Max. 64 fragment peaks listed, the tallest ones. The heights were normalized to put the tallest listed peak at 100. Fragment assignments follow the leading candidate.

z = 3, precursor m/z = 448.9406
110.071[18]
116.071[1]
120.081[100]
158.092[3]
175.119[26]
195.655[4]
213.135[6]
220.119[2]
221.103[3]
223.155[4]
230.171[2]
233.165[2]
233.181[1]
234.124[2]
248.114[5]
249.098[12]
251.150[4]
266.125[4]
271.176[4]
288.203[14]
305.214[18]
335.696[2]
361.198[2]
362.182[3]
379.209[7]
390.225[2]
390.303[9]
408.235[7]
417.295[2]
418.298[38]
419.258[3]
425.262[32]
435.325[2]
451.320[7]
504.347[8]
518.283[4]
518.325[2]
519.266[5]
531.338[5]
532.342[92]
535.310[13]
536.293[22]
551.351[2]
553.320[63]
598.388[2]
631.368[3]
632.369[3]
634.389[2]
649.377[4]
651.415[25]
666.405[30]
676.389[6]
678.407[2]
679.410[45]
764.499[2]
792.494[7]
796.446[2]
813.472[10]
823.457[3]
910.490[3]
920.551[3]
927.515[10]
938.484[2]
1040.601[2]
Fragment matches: 110.071 [Imm-H] | 120.081 [Imm-F] | 158.092 [y(1)-NH3] | 175.119 [y(1)] | 213.135 [y(3)++] | 223.155 [internal HI-CO] | 251.150 [internal HI] | 266.125 [internal QH] | 271.176 [y(2)-NH3] | 288.203 [y(2)] | 305.214 [whole tag] | 379.209 [internal LQH] | 390.303 [a(1)] | 408.235 [y(3)-NH3] | 418.298 [b(1)] | 425.262 [y(3)] | 504.347 [a(2)] | 532.342 [b(2)] | 535.310 [y(4)-H2O] | 536.293 [y(4)-NH3] | 553.320 [y(4)] | 649.377 [y(5)-NH3] | 651.415 [a(3)] | 666.405 [y(5)] | 679.410 [b(3)] | 764.499 [a(4)] | 792.494 [b(4)] | 796.446 [y(6)-NH3] | 813.472 [y(6)] | 910.490 [y(7)-NH3] | 920.551 [b(5)] | 927.515 [y(7)]
Best match: [TMTpro]-LNFLQHIR (fairly confident); else [TMTpro]-LNFLQHLR (doubtful)
Mods: a TMTpro tag on the N-terminus
Precursor mass error: +0.1 ppm
Share of listed intensity explained: 86%
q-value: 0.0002
Neutral mass: 1343.800 Da

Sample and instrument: Derived from Rattus norvegicus. Conditions of this sample: material: hippocampus; time: young adult (8 weeks old at start); tmt mix: ethanol gavage and water gavage rats; fraction: 22. Digest: trypsin. Spectra from Q Exactive HF.